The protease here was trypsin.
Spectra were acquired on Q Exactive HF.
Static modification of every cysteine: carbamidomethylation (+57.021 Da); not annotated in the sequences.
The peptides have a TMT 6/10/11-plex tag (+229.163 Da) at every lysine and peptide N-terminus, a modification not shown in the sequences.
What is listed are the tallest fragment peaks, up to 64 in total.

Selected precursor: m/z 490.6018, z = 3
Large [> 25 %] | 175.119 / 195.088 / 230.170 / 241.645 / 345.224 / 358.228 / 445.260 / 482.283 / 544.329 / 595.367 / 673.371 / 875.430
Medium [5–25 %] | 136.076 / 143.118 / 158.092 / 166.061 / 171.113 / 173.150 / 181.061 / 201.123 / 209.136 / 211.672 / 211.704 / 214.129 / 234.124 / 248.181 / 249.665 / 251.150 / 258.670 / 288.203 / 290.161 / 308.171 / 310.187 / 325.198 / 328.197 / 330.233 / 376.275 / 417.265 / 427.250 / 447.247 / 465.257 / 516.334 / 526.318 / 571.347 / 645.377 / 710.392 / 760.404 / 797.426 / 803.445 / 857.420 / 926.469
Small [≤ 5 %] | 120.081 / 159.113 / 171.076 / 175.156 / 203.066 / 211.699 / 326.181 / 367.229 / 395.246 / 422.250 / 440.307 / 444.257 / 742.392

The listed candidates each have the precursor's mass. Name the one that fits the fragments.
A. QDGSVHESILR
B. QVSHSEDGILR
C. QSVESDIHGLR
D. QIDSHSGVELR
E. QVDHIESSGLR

It is C, QSVESDIHGLR.

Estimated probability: 99%
Fragment matches:
445.260  b2
345.224  y3
241.645  y4²⁺
482.283  y4
230.170  whole tag
875.430  b6
358.228  b1
175.119  y1
544.329  b3
673.371  b4
595.367  y5
195.088  int HG
516.334  a3
427.250  b2-H2O
158.092  y1-NH3
330.233  a1
417.265  a2
143.118  int GL-CO
465.257  y4-NH3
308.171  int IHG
251.150  int IH
797.426  y7
526.318  b3-H2O
328.197  y3-NH3
645.377  a4
857.420  b6-H2O
710.392  y6
288.203  y2
760.404  b5
171.113  int GL
926.469  y8
742.392  b5-H2O
203.066  int SD